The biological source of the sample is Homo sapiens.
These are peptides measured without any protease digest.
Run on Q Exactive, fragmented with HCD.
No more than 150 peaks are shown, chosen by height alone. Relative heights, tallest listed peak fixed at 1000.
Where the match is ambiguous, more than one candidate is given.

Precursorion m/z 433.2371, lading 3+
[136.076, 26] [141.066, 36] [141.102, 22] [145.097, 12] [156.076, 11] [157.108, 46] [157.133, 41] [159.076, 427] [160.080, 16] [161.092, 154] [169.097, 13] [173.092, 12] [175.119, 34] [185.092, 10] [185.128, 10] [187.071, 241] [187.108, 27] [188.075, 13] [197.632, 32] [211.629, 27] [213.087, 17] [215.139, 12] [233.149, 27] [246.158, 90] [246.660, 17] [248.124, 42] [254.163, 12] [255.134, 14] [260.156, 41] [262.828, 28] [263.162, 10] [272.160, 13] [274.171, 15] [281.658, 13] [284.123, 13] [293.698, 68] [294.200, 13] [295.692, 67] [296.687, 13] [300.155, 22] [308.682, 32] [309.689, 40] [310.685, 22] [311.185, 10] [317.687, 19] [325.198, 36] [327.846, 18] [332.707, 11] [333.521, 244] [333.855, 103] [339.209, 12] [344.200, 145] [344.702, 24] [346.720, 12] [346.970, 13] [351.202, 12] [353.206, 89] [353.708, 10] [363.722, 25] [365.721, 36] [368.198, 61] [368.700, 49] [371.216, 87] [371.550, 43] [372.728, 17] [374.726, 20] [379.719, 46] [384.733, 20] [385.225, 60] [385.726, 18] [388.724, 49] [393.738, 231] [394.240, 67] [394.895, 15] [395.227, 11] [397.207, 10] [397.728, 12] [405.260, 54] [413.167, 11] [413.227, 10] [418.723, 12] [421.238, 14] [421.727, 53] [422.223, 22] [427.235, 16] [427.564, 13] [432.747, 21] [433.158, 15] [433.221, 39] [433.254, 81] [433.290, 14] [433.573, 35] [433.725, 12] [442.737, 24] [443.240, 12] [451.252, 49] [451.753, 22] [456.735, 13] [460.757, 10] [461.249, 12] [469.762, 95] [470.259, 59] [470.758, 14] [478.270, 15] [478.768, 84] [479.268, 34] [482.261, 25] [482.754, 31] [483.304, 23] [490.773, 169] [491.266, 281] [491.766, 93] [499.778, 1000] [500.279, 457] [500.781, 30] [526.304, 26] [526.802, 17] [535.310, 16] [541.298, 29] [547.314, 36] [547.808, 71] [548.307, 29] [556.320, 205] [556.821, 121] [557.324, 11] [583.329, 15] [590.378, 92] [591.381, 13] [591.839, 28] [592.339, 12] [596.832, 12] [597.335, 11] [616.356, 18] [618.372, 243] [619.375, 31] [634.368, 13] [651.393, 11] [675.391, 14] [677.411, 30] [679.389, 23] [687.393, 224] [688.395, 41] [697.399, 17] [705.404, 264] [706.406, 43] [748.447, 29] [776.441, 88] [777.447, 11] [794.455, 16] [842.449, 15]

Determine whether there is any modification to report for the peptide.
No, none.

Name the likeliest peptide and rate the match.
  DALPDAERRVR [99%]

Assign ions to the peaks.
ion	m/z
y1-H2O	157.108
internal AL-CO	157.133
a2	159.076
a2 isotope	160.080
y1	175.119
internal PD-CO	185.092
internal AL	185.128
b2	187.071
b2 isotope	188.075
internal PD	213.087
a3	272.160
internal PDA	284.123
y4²⁺	293.698
y4²⁺ isotope	294.200
b3	300.155
y8³⁺	333.521
y8³⁺ isotope	333.855
y9³⁺	371.216
y9³⁺ isotope	371.550
y6-H2O²⁺	384.733
y6-NH3²⁺	385.225
y6-NH3²⁺ isotope	385.726
y6²⁺	393.738
y6²⁺ isotope	394.240
y10³⁺	394.895
y10³⁺ isotope	395.227
b4	397.207
internal PDAE	413.167
precursor-H2O³⁺	427.235
precursor-NH3³⁺	427.564
y7-NH3²⁺	442.737
y7-NH3²⁺ isotope	443.240
y7²⁺	451.252
y7²⁺ isotope	451.753
y8-H2O²⁺	490.773
y8-NH3²⁺	491.266
y8-NH3²⁺ isotope	491.766
y8²⁺	499.778
y8²⁺ isotope	500.279
y8²⁺ 2nd isotope	500.781
y9-H2O²⁺	547.314
y9-NH3²⁺	547.808
y9-NH3²⁺ isotope	548.307
y9²⁺	556.320
y9²⁺ isotope	556.821
y9²⁺ 2nd isotope	557.324
y10-NH3²⁺	583.329
y10²⁺	591.839
y10²⁺ isotope	592.339
Another precursor seems to contribute: APRPPVSAA, charge 2, m/z 433.25; its peaks: y2 161.092, b2 169.097, y3 248.124, b3 325.198, y6 541.298, b6 618.372, y7 697.399, b7 705.404, b8 776.441, y8 794.455